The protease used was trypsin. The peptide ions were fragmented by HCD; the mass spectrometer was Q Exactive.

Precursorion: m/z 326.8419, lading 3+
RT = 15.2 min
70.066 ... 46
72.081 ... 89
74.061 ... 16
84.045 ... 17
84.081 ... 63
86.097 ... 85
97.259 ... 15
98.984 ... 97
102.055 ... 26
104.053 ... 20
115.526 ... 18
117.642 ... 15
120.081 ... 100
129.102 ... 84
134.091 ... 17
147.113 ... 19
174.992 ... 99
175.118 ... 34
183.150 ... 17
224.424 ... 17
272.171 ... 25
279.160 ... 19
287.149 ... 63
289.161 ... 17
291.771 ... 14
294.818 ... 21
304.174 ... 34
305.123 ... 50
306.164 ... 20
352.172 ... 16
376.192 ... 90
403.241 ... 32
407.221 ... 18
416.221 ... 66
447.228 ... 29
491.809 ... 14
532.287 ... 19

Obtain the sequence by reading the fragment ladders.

For precursor m/z 326.8419 and charge 3+: neutral mass 977.504 Da.

y ions: C-terminus first, starting mass water plus a proton (19.018):
y1 175.118: +156.100 = R
y2 289.161: +114.043 = N
y3 376.192: +87.031 = S
y4 447.228: +71.036 = A
How far from the last y ion to MH+? 531.28 = an unresolved gap

b-ion ladder, read starting at the N-terminus, from a single proton (1.007):
b2 304.174: +303.167 = a gap consistent with F + R
b3 403.241: +99.067 = V
b4 532.287: +129.046 = E

The steps fix [gap 303.167]VEASNR, where a mass stands for residues that they leave open.

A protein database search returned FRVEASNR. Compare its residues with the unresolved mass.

The gap of 303.167 is FR, calculated 303.170.
Total: 977.504 Da calculated, 977.504 Da from the precursor.

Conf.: 99%
Fragment matches:
72.081 → immonium V
84.045 → immonium E-H2O
102.055 → immonium E
120.081 → immonium F
175.118 → y1
287.149 → b2-NH3
289.161 → y2
304.174 → b2
376.192 → y3
403.241 → b3
407.221 → y7-H2O++
416.221 → y7++
447.228 → y4
532.287 → b4